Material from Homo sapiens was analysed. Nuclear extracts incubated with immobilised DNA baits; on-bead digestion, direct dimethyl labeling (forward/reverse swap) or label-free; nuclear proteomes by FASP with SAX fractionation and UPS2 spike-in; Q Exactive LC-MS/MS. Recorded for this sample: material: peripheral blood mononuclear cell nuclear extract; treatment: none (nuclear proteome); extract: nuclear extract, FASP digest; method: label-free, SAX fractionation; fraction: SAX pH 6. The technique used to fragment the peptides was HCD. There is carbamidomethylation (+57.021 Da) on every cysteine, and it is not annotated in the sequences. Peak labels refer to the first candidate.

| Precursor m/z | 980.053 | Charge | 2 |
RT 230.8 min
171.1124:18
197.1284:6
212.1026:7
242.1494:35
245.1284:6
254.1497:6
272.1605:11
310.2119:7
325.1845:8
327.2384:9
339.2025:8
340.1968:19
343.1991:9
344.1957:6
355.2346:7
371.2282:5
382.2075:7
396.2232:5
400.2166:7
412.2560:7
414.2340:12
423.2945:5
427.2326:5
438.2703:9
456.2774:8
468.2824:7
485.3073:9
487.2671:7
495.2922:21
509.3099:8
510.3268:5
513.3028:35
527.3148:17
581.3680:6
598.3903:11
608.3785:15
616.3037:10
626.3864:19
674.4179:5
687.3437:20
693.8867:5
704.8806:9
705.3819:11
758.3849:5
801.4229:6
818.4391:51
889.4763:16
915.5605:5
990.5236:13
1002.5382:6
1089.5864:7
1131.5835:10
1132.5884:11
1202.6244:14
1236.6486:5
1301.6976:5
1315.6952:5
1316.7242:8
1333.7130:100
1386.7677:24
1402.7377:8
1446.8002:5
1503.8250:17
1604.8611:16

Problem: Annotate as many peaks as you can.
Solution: {"y7": 818.4391, "y8 +A": 889.4763, "y9 +T": 990.5236, "y10 +V": 1089.5864, "y11 +F": 1236.6486, "y12 +P": 1333.7130, "y13 +L": 1446.8002, "y14 +G": 1503.8250, "y15 +T": 1604.8611, "b2 +VA": 171.1124, "b3 +A": 242.1494, "b4 +L": 355.2346, "b5 +T": 456.2774, "b6 +G": 513.3028, "b7 +L": 626.3864, "y12-H2O": 1315.6952, "b5-H2O": 438.2703, "b6-H2O": 495.2922, "b7-H2O": 608.3785, "a4": 327.2384, "a6": 485.3073, "a7": 598.3903, "int(PN)": 212.1026, "int(PF)": 245.1284, "int(LTG-H2O)": 254.1497, "int(LTG)": 272.1605, "int(PNK)": 340.1968, "int(ALTG)": 343.1991, "int(PFV)": 344.1957, "int(PNKF)": 487.2671, "int(PNKFE)": 616.3037, "int(PNKFEA)": 687.3437}

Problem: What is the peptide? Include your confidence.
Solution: VAALTGLPFVTAPNKFEAL, 99%

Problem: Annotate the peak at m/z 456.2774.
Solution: The identity of the m/z 456.2774 peak is b5: the first 5 residues (VAALT), charge 1+.

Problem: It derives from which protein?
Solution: Fumarate hydratase, mitochondrial (FH, P07954), residues 297 to 315.

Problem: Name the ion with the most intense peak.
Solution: Ion: y12. m/z: 1333.7130. Corresponds to the last 12 residues (PFVTAPNKFEAL), charge 1+.

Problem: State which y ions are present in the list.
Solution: y7, y8, y9, y10, y11, y12, y13, y14 and y15.